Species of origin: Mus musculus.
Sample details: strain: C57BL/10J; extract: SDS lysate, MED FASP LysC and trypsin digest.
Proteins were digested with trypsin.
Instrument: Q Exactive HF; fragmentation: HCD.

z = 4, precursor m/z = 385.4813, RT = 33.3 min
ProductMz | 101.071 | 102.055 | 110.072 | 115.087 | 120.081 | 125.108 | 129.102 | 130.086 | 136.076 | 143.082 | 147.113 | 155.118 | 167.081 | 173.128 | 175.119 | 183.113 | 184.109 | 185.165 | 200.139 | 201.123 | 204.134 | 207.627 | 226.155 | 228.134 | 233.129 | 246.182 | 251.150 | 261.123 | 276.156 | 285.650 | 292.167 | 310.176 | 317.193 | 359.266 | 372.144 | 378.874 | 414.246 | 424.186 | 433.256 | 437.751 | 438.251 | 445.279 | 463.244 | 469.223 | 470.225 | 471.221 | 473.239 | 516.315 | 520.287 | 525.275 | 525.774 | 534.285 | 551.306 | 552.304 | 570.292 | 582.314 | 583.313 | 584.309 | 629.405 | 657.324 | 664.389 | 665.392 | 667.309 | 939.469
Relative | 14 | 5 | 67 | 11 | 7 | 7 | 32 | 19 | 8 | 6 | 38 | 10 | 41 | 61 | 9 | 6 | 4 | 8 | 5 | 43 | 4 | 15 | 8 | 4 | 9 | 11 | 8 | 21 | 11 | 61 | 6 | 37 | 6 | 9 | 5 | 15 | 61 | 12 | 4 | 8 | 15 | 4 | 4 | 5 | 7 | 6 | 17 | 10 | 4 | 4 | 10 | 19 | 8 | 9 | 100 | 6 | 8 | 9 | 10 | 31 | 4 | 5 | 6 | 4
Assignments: 147.113 is y1 +K, 246.182 is y2 +V, 359.266 is y3 +L, 226.155 is b2 +KP, 534.285 is b10²⁺, 129.102 is y1-H2O, 130.086 is y1-NH3, 233.129 is b4-H2O²⁺, 525.275 is b10-H2O²⁺, 525.774 is b10-NH3²⁺, 582.314 is b11-NH3²⁺, 101.071 is immonium Q, 102.055 is immonium E
Sequence: KPEQGQRVSGILVK 0.90
PTMs: none
Elemental formula: C67H119N21O20
Theoretical neutral mass: 1537.8940 Da
Precursor error: +1.3 ppm
Matched intensity: 18%
Backbone bonds with an ion: 5 of 13
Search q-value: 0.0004
Protein: Cleavage and polyadenylation specificity factor subunit 3 (Cpsf3, Q9QXK7)
Residues: 474-487
Order taken from the database: K1-P2, E3-G10